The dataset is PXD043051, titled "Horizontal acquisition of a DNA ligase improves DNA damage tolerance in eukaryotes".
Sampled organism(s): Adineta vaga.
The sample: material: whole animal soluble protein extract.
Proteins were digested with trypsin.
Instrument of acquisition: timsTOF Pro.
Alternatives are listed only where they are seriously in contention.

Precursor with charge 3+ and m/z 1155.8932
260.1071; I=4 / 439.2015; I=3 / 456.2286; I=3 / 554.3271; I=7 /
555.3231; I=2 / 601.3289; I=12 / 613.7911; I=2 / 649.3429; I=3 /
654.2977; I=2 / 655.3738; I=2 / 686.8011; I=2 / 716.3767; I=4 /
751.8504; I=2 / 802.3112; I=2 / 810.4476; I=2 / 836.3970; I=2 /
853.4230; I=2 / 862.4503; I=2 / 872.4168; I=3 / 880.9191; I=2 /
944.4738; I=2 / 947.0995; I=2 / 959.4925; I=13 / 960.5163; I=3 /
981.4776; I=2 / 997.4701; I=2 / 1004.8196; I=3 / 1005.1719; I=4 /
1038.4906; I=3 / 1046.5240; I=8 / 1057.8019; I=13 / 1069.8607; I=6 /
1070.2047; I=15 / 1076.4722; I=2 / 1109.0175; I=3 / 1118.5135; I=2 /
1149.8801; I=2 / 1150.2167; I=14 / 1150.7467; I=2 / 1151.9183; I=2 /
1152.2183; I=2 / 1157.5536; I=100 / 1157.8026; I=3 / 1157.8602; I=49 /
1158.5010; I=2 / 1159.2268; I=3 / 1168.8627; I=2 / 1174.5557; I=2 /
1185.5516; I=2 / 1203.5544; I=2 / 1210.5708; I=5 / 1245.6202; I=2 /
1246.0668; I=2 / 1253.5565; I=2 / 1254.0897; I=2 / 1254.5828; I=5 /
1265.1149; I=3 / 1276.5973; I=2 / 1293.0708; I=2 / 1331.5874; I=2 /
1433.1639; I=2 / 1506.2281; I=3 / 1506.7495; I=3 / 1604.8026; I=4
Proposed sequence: KVDADGSGSITSNELQSALSN(deam)GTWSPFNPETVR [uncertain]
Precursor neutral mass: 3464.658 Da
Annotated peaks: 601.3289 [y5] | 836.3970 [b17-H2O++] | 853.4230 [y15++] | 862.4503 [y7] | 872.4168 [b18-NH3++] | 880.9191 [b18++] | 959.4925 [y8] | 1038.4906 [b21++] | 1046.5240 [y9] | 1109.0175 [b23-NH3++] | 1118.5135 [b12] | 1149.8801 [prec-H2O+++] | 1150.2167 [prec-NH3+++] | 1174.5557 [y21++] | 1210.5708 [b24++] | 1254.0897 [b25++] | 1254.5828 [b25++ isotope] | 1433.1639 [b28++]